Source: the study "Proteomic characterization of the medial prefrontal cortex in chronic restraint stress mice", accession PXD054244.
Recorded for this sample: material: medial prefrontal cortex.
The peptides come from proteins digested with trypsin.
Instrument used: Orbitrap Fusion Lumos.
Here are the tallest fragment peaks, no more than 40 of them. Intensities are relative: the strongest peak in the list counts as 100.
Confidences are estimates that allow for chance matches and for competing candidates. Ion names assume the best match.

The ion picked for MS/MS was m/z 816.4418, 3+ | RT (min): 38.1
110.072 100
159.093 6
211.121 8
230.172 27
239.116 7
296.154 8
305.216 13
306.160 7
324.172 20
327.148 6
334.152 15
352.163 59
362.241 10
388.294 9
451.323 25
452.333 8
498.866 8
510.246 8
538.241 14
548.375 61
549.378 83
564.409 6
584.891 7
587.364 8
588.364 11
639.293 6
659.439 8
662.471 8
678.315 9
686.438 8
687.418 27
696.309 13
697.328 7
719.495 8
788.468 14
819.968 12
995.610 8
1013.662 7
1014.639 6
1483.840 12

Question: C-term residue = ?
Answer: That is lysine (K).

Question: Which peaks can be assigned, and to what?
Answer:
ion	m/z
y1	451.32
y2	564.41
y3^2+	498.87
y5^2+	584.89
y9^2+	819.97
b3	352.16
b4	538.24
b5	639.29
b6	696.31
b3-18	334.15
b6-18	678.32
a3	324.17
a4	510.25
int. TH-28	211.12
int. TH	239.12
imm(H)	110.07
imm(W)	159.09
intact tag	305.22

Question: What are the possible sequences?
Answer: (ac)-ATHWTGLPEEDGDK(tmtpro)LK(tmtpro)
Probability: 99%

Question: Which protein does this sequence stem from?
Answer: Rho GTPase-activating protein 21 (Arhgap21, Q6DFV3), residues 3 to 18.

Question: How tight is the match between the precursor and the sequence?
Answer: Compared with the calculated m/z (816.4403), the error amounts to +1.9 ppm.

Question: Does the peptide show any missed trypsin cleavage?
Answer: Cleavage did not occur after K14; the total is 1.